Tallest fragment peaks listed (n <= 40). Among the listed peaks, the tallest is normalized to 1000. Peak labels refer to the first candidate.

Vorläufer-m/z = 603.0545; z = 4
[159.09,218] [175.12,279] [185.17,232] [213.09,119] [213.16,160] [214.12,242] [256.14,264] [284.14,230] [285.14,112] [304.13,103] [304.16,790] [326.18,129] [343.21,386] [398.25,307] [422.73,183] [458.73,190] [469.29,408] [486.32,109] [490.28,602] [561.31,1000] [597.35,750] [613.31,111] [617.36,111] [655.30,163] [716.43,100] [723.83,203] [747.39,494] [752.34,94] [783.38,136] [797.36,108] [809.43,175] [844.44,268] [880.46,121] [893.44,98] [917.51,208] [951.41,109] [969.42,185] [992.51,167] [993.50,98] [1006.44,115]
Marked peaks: y1 (175.12), y3 (343.21), y4 (490.28), y5 (561.31), y6 (747.39), y7 (844.44), y7++ (422.73), b4 (398.25), b5 (469.29), b6 (597.35), b8 (809.43), b9 (880.46), b15++ (783.38), y3-NH3 (326.18), internal PD (213.09), internal PW-CO (256.14), internal PW (284.14), imm W (159.09)
Candidates, best first:
#1 RAAVAQPDAKDTPDEPWAFPAR, probability 99%
Modified residues: none
Calculated monoisotopic mass: 2408.1873 Da
Mass error: +0.7 ppm
Share of listed intensity explained: 61%
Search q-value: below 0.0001
Taxon: Bos taurus
Order not shown by the fragments: R1-V4, P7-D8, K10-E15, P20-A21

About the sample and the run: The sample was obtained from Bos taurus. The study asks how an enhanced plane of nutrition in early life affects the anterior pituitary proteome of heifer calves. Calves were fed a high or moderate plane of nutrition from 3 to 21 weeks of age. Anterior pituitary tissue was then harvested for label-free proteomics. Frozen pituitary tissue was bead-homogenised and the protein extracted, then digested with the PreOmics iST kit. Label-free LC-MS/MS used an M-Class UPLC coupled to a Q Exactive HF-X in random order. Proteins were quantified with MaxQuant. The sample: material: anterior pituitary; time: 21 weeks of age. The proteins were cleaved with trypsin. Note that fragmentation was by HCD.